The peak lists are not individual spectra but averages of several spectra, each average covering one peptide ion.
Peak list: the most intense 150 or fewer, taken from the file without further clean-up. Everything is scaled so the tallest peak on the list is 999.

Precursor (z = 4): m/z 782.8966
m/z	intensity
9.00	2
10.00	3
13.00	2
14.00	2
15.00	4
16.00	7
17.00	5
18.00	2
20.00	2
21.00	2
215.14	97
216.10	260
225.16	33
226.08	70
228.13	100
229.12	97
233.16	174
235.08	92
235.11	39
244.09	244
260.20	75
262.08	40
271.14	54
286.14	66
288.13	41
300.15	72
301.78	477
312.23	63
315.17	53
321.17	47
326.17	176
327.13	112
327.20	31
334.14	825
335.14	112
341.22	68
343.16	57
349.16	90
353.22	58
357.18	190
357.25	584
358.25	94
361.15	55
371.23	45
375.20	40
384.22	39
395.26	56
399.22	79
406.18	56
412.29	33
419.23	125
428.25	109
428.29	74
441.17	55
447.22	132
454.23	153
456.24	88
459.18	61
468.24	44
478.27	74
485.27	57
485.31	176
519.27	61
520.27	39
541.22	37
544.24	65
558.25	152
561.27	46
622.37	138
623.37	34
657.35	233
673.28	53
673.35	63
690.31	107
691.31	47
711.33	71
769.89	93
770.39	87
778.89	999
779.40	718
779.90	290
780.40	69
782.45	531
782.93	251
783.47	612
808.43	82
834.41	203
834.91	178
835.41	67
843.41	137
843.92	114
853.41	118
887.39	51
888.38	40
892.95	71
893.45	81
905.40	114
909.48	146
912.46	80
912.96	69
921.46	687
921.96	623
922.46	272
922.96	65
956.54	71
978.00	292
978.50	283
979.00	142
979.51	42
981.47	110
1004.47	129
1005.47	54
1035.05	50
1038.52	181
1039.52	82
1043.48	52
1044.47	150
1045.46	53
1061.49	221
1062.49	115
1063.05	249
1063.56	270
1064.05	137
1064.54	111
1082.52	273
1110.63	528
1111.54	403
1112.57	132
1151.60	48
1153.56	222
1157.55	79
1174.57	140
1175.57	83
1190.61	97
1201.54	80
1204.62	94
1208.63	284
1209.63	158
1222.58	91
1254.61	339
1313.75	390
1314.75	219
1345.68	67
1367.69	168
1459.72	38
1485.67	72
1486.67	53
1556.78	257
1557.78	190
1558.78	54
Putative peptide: ADFINETNVGLIGVEPGGHGIETGEHGAPLK
Reliability: 99%
Theoretical neutral mass: 3127.5574 Da; Intensity explained: 66%; Backbone bonds with an ion: 25 of 30; From protein: Tryptophan synthase beta chain (trpB, P0A879); Residues: 242-272; Protein's organism: Escherichia coli; Order taken from the database: A1-F3, T7-N8, G24-E25, L30-K31
Peaks accounted for: 260.20 y2; 357.25 y3; 428.29 y4; 485.31 y5; 622.37 y6; 808.43 y8; 909.48 y9; 1038.52 y10; 1151.60 y11; 1208.63 y12; 1345.68 y13; 673.35 y13^2; 468.24 y14^3; 1459.72 y15; 1556.78 y16; 778.89 y16^2; 843.41 y17^2; 892.95 y18^2; 921.46 y19^2; 978.00 y20^2; 1063.05 y22^2; 334.14 b3; 447.22 b4; 561.27 b5; 690.31 b6; 905.40 b8; 1004.47 b9; 1061.49 b10; 1174.57 b11; 1190.61 y12-H2O; 769.89 y16-H2O^2; 834.41 y17-H2O^2; 912.46 y19-H2O^2; 544.24 b5-NH3; 673.28 b6-NH3; 887.39 b8-H2O; 888.38 b8-NH3; 1043.48 b10-H2O; 1044.47 b10-NH3; 1157.55 b11-NH3; 419.23 a4; 216.10 internal TN; 226.08 internal NE-H2O; 228.13 internal IN; 229.12 internal VE; 244.09 internal NE; 271.14 internal NVG; 286.14 internal GVE; 300.15 internal GIE; 315.17 internal TNV; 326.17 internal VEP; 341.22 internal GLIG; 349.16 internal PGGH; 357.18 internal INE; 375.20 internal FIN; 384.22 internal NVGL; 399.22 internal IGVE; 406.18 internal PGGHG; 459.18 internal NETN; 519.27 internal PGGHGI; 335.14 b3 M+1; 358.25 y3 M+1; 520.27 internal PGGHGI M+1; 623.37 y6 M+1; 691.31 b6 M+1; 770.39 y16-H2O^2 M+1; 779.40 y16^2 M+1; 779.90 y16^2 M+2; 780.40 y16^2 M+3; 834.91 y17-H2O^2 M+1; 835.41 y17-H2O^2 M+2; 843.92 y17^2 M+1; 893.45 y18^2 M+1; 912.96 y19-H2O^2 M+1; 921.96 y19^2 M+1; 922.46 y19^2 M+2; 922.96 y19^2 M+3; 978.50 y20^2 M+1; 979.00 y20^2 M+2; 979.51 y20^2 M+3; 1005.47 b9 M+1; 1039.52 y10 M+1; 1045.46 b10-NH3 M+1; 1062.49 b10 M+1; 1063.56 y22^2 M+1; 1064.05 y22^2 M+2; 1064.54 y22^2 M+3; 1175.57 b11 M+1; 1209.63 y12 M+1; 1557.78 y16 M+1; 1558.78 y16 M+2

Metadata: The sample was obtained from Escherichia coli. MS/MS fragmentation: HCD.